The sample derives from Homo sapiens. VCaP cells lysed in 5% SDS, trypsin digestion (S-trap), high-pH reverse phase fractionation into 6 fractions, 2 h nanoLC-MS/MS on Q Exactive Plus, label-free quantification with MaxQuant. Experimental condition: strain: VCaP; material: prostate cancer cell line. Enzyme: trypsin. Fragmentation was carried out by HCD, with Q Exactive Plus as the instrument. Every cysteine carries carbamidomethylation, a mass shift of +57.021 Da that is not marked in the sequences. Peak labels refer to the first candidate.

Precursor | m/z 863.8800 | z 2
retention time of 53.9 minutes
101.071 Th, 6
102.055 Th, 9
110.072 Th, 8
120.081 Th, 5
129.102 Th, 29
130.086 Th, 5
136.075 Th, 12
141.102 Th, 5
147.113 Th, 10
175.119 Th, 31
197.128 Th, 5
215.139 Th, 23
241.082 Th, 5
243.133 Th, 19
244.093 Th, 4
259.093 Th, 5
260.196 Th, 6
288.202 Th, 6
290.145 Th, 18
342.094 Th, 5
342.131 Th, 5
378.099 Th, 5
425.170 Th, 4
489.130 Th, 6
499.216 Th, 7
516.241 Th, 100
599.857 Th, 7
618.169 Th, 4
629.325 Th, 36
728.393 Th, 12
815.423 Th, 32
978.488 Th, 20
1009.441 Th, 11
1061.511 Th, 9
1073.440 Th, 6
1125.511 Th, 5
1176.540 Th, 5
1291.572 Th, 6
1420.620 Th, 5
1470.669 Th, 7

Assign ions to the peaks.
* 175.119 = y1
* 290.145 = y2
* 516.241 = y4
* 629.325 = y5
* 728.393 = y6
* 815.423 = y7
* 978.488 = y8
* 243.133 = b2
* 499.216 = y4-NH3
* 1291.572 = y11-CH4SO
* 1420.620 = y12-CH4SO
* 215.139 = a2
* 241.082 = int. EE-H2O
* 259.093 = int. EE
* 342.131 = int. PED
* 378.099 = int. DDM(ox)
* 102.055 = imm(E)
* 136.075 = imm(Y)

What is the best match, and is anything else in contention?
- LEEDDM(ox)YSVLPEDR (0.99)